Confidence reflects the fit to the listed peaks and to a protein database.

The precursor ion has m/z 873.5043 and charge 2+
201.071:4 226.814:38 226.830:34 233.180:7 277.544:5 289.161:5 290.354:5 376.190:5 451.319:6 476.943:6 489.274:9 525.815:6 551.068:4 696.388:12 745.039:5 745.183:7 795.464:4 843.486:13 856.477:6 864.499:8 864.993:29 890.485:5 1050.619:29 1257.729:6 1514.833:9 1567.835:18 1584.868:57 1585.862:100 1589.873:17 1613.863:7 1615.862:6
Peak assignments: y2 (289.161); y3 (376.190); y4 (489.274); y6²⁺ (525.815); b3 (696.388); prec-H2O²⁺ (864.499); prec-NH3²⁺ (864.993); y6 (1050.619); b5 (1257.729)
Best match: [+304.2071]-YIDK[+304.2071]ELSNR
Posterior probability: 98%
Modifications: a TMTpro tag on the N-terminus and a TMTpro tag on K4
Precursor mass error: -1.6 ppm
Share of listed intensity explained: 23%
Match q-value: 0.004
Order not fixed by the main ion series: Y1-D3, K4-E5, N8-R9

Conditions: The peptides result from digestion with trypsin. The spectra were recorded on Orbitrap Fusion Lumos.